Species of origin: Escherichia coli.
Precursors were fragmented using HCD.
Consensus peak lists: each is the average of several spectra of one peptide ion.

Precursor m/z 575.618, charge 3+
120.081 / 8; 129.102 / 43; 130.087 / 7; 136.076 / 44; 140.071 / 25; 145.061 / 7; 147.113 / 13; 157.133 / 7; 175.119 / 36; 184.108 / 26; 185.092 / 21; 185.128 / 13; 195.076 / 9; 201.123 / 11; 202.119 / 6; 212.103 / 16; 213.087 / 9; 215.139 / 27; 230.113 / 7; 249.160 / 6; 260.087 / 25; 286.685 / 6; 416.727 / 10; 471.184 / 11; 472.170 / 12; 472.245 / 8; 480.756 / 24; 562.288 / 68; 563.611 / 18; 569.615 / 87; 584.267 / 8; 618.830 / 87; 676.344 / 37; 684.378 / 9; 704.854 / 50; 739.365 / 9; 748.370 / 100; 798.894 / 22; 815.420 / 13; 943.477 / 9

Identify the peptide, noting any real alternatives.
QTSGDLYQMEQIRR
Confidence: 0.99

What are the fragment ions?
- 175.12: y1
- 286.69: y4^2+
- 416.73: y6^2+
- 480.76: y7^2+
- 562.29: y8^2+
- 618.83: y9^2+
- 676.34: y10^2+
- 704.85: y11^2+
- 748.37: y12^2+
- 798.89: y13^2+
- 230.11: b2
- 684.38: y5-17
- 815.42: y6-17
- 943.48: y7-17
- 472.25: y7-17^2+
- 739.37: y12-18^2+
- 212.10: b2-18
- 213.09: b2-17
- 471.18: b5-18
- 472.17: b5-17
- 584.27: b6-18
- 202.12: a2
- 569.62: precursor-18^3+
- 145.06: internal SG
- 260.09: internal SGD
- 136.08: immonium Y

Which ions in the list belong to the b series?
b2.

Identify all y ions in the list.
y1, y4, y6, y7, y8, y9, y10, y11, y12 and y13.

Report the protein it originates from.
N-acetylneuraminate lyase (nanA, P0A6L4), residues 166 to 179.

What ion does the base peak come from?
The ion observed at m/z 748.370 is y12^2+. It represents the last 12 residues (SGDLYQMEQIRR), charge 2+.